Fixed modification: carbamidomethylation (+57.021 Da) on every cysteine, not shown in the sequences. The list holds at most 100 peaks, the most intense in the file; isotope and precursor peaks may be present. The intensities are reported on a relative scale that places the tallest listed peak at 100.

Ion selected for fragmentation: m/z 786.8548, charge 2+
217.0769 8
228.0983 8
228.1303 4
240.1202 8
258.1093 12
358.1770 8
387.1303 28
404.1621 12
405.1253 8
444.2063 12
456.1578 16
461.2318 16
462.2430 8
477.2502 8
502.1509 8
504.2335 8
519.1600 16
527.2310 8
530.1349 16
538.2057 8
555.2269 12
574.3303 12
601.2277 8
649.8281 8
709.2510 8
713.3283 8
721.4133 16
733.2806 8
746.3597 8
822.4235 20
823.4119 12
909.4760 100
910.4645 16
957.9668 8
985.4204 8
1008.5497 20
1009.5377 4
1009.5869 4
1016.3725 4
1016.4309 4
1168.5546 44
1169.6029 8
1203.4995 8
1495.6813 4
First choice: EQM(ox)CVSTFLNAEK [99%]
Mods: oxidation on M3
Formula: C65H105N17O24S2
Calculated monoisotopic mass: 1571.6960 Da
Mass error: -0.6 ppm
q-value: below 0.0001
Residues the ladder does not order: E1-Q2, T7-F8, N10-K13
Ions assigned:
- y8, 909.48
- y10, 1168.55
- b3-H2O, 387.13
- y7, 822.42
- y9, 1008.55
- y4, 461.23
- b2, 258.11
- y4-NH3, 444.21
- y5, 574.33
- y12-H2O++, 713.33
- b6-H2O, 733.28

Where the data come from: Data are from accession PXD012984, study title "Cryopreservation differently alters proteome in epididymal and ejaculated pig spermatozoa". The origin of the sample is Sus scrofa domesticus. Proteolysis: trypsin. Spectra from TripleTOF 5600.